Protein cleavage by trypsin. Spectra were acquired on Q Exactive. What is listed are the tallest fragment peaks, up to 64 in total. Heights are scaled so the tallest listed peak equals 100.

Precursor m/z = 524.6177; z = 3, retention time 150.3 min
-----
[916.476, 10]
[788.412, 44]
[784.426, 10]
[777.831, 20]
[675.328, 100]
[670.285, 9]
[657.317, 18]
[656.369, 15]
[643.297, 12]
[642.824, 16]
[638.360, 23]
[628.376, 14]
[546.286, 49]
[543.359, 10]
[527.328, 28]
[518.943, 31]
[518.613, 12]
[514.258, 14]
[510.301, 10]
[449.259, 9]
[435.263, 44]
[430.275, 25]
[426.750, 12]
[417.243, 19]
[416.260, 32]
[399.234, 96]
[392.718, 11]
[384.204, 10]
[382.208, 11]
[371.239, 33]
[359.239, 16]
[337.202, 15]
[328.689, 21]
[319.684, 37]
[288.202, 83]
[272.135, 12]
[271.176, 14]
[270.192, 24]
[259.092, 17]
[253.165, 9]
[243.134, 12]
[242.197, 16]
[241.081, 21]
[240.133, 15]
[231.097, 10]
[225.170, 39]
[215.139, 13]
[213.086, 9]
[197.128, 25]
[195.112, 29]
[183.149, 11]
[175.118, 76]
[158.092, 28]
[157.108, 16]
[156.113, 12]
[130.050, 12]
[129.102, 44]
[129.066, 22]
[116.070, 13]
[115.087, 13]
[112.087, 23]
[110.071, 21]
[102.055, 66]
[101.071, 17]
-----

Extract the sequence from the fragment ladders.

The precursor is at m/z 524.6177, its charge is 3+, and its neutral mass is 1570.831 Da.

In the y series, reading runs from the C-terminus and begins at water plus a proton (19.018):
y1 175.118: +156.100 = R
y2 288.202: +113.084 = L/I
y3 417.243: +129.041 = E
y4 546.286: +129.043 = E
y5 675.328: +129.042 = E
y6 788.412: +113.084 = L/I
y7 916.476: +128.064 = Q
From the last y ion up to MH+: 655.36 = a gap, left open

b ions, from the N-terminus, starting at a proton (1.007):
b2 270.192: +269.185 = a gap that may be L/I + R (this step gives no order)
b3 399.234: +129.042 = E
b4 527.328: +128.094 = K
b5 656.369: +129.041 = E
b6 784.426: +128.057 = Q

These steps get as far as <gap 269.185>EKEQLEEELR, leaving the gaps open. L is written for L/I.

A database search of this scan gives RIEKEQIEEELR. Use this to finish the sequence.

269.185 = RI (calculated 269.185)
Peptide mass: 1570.831 Da (calculated).

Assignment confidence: 99%
Assigned peaks:
175.118 y1+
288.202 y2+
417.243 y3+
546.286 y4+
675.328 y5+
788.412 y6+
916.476 y7+
270.192 b2+
399.234 b3+
527.328 b4+
656.369 b5+
328.689 b5++
784.426 b6+
392.718 b6++
449.259 b7++
642.824 b10++
157.108 y1-H2O+
158.092 y1-NH3+
271.176 y2-NH3+
657.317 y5-H2O+
514.258 y8-H2O++
253.165 b2-NH3+
382.208 b3-NH3+
510.301 b4-NH3+
638.360 b5-H2O+
319.684 b5-H2O++
384.204 b6-NH3++
242.197 a2+
371.239 a3+
628.376 a5+
518.613 parent-H2O+++
518.943 parent-NH3+++
215.139 internal IE-CO
231.097 internal EE-CO
241.081 internal EE-H2O
243.134 internal IE
259.092 internal EE
101.071 imm Q
102.055 imm E
112.087 imm R-NH3